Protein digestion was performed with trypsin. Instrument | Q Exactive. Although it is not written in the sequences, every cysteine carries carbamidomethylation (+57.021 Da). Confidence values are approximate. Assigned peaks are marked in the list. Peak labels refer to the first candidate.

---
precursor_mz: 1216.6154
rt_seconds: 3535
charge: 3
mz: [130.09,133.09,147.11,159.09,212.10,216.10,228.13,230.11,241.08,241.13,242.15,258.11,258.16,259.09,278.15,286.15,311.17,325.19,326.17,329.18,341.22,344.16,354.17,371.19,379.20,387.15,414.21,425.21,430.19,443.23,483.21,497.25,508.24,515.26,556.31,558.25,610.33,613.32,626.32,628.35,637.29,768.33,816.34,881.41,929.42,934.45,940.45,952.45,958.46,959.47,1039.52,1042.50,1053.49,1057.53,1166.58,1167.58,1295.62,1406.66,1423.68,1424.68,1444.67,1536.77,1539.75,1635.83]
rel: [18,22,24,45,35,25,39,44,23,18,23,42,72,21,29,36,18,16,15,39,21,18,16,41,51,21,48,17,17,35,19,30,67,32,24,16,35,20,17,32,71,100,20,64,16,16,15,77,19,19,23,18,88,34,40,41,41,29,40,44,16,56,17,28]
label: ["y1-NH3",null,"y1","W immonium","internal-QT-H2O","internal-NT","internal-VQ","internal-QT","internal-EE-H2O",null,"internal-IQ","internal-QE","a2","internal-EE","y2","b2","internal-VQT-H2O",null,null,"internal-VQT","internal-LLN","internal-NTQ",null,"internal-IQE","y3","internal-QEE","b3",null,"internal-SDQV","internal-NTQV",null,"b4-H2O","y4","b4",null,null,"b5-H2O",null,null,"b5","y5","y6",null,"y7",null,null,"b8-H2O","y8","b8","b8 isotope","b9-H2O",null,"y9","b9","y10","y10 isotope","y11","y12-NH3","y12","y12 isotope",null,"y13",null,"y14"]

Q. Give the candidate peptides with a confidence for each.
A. WVQTLSDQVQEELLNTQVIQELTALMEETMK
Certainty: 99%

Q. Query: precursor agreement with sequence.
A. The computed m/z is 1216.6109; the error is therefore +3.7 ppm.

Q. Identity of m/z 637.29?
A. The annotation at m/z 637.29 is y5, which stands for the last 5 residues (EETMK), charge 1+.